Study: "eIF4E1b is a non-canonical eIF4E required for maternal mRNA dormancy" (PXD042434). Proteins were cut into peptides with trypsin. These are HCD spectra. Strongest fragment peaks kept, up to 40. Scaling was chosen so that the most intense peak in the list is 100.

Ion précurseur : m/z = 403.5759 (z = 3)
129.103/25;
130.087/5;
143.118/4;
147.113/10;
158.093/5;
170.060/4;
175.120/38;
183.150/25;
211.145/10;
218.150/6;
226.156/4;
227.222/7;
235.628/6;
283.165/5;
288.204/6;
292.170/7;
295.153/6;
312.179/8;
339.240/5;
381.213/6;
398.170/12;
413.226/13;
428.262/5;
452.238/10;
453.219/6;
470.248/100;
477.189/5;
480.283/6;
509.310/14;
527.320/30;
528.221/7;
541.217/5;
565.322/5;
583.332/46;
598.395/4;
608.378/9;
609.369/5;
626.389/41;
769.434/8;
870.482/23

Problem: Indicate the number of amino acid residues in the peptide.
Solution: A total of 11 residues.

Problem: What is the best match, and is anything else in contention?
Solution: KPITSVLGTHR
Match confidence: secure
Competing matches: none close

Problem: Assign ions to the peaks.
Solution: 470.248 (y4), 583.332 (y5), 626.389 (b6), 175.120 (y1), 527.320 (b5), 183.150 (internal-PI-CO), 870.482 (y8), 509.310 (b5-H2O), 413.226 (y3), 452.238 (y4-H2O), 211.145 (internal-PI), 608.378 (b6-H2O), 769.434 (y7), 312.179 (y2), 292.170 (y5^2), 235.628 (y4^2), 453.219 (y4-NH3), 295.153 (y2-NH3), 158.093 (y1-NH3), 339.240 (b3), 565.322 (y5-H2O), 283.165 (y5-H2O^2), 226.156 (b2), 598.395 (a6)